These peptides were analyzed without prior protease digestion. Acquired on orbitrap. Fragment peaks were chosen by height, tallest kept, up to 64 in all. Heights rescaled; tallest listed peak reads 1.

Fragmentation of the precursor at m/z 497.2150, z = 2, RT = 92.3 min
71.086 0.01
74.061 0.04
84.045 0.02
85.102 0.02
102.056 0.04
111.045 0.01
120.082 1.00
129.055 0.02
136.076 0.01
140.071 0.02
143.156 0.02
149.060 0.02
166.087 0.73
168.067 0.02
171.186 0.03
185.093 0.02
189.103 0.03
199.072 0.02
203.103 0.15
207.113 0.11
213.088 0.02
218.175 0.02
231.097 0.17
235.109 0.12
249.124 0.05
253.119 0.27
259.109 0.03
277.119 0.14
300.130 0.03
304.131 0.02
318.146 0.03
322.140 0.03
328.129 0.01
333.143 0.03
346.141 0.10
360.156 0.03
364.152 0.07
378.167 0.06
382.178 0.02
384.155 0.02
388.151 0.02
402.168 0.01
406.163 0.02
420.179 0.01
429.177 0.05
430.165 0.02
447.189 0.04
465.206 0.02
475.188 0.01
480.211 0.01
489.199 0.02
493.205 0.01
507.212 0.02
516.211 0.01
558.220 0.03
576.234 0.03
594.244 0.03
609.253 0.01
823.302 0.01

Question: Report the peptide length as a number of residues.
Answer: It has 8 residues.

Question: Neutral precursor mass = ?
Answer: 992.415 Da, which is the difference m/z − 1.00728 multiplied by 2.

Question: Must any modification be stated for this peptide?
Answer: Modifications to report: none.

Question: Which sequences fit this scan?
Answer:
* TEFESFSF - high

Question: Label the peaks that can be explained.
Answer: y1 166.087, y2 253.119, b2 231.097, b3 378.167, b4 507.212, b5 594.244, y2-H2O 235.109, y3-H2O 382.178, b2-H2O 213.088, b3-H2O 360.156, b4-H2O 489.199, b5-H2O 576.234, a1 74.061, a2 203.103, internal-EF-CO 249.124, internal-EF-H2O 259.109, internal-EF 277.119, internal-SFS-H2O 304.131, internal-SFS 322.140, internal-FES-H2O 346.141, internal-FES 364.152, internal-EFE-H2O 388.151, internal-EFE 406.163, Imm-E-H2O 84.045, Imm-E 102.056, Imm-F 120.082

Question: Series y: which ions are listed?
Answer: y1 and y2.

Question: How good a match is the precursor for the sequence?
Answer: Theory gives m/z 497.2136; the error is then +2.7 ppm.

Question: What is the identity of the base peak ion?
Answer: The signal at m/z 120.082 corresponds to Imm-F, namely the immonium ion of phenylalanine.